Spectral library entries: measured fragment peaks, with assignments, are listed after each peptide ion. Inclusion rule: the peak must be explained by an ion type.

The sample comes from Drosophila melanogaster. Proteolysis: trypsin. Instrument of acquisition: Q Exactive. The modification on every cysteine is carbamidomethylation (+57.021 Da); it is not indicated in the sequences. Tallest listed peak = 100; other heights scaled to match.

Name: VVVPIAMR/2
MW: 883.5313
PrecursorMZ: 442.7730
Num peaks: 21
70.066 17 Imm-P
72.081 71 Imm-V
86.097 28 Imm-L/I
158.093 1 y1-NH3
169.134 3 internal-VP-CO
171.149 67 a2
175.119 14 y1
183.150 10 internal-PI-CO
197.129 3 internal-VP
199.144 100 b2
211.145 4 internal-PI
282.181 6 internal-PIA
294.170 53 y5^2
298.212 4 b3
343.705 6 y6^2
360.170 3 y3-NH3
377.197 15 y3
490.281 12 y4
570.309 4 y5-NH3
587.334 84 y5
686.402 23 y6
Match probability: 99%

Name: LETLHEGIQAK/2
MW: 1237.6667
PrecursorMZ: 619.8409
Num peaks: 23
86.097 74 Imm-L/I
101.071 29 Imm-Q
102.055 7 Imm-E
110.071 36 Imm-H
129.102 100 y1-H2O
130.086 28 y1-NH3
147.113 52 y1
201.122 8 y2-NH3
215.139 38 a2
218.150 24 y2
243.134 31 b2
344.180 20 b3
391.711 30 y7^2
498.777 28 y9^2
516.312 8 y5
554.293 9 y10-H2O^2
610.826 11 precursor-H2O^2
645.357 34 y6
780.379 11 b7
782.417 50 y7
895.491 9 y8
996.536 24 y9
1021.511 7 b9
Match probability: 99%